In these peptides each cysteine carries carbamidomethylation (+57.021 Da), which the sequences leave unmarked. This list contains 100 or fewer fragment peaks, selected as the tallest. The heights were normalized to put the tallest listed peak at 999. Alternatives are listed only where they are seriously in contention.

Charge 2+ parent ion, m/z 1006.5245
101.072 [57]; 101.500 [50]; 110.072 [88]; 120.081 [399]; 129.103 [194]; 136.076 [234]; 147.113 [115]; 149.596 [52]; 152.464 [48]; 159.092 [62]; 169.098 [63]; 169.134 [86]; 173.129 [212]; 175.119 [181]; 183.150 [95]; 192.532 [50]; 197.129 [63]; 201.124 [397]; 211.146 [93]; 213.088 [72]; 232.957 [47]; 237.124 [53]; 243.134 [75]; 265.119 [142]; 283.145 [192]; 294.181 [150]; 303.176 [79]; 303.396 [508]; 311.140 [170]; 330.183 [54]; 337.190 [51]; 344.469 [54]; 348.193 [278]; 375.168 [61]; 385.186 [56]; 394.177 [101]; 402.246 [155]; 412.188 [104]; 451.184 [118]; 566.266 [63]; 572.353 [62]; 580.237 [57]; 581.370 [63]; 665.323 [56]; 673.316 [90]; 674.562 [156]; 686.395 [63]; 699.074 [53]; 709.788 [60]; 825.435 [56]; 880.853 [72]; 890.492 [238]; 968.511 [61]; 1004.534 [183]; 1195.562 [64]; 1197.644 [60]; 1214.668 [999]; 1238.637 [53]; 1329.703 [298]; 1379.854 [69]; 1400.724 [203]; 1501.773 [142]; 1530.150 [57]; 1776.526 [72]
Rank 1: TVFYTADPINGFNAVVQR (prob. 99%)
Elemental formula: C92H138N24O27
Monoisotopic mass: 2011.0163 Da
Share of listed intensity explained: 65%
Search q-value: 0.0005
Order not shown by the fragments: T1-V2, P8-I9, G11-F12, A14-V15
Fragment matches: 101.07 is imm(Q), 120.08 is imm(F), 136.08 is imm(Y), 173.13 is a2, 175.12 is y1, 183.15 is PI-CO internal, 201.12 is b2, 211.15 is PI internal, 213.09 is DP internal, 237.12 is YT-CO internal, 265.12 is YT internal, 283.15 is FY-CO internal, 303.18 is y2, 311.14 is FY internal, 330.18 is b3-H2O, 348.19 is b3, 394.18 is FYT-H2O internal, 402.25 is y3, 412.19 is FYT internal, 451.18 is YTAD internal, 572.35 is y5, 665.32 is b6-H2O, 686.40 is y6, 890.49 is y8, 1004.53 is y9, 1197.64 is y11-NH3, 1214.67 is y11, 1329.70 is y12, 1400.72 is y13, 1501.77 is y14

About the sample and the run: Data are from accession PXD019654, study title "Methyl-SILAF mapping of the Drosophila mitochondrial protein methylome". Species sampled: Drosophila melanogaster. Proteins were proteolysed with trypsin. For these spectra the fragmentation method was HCD.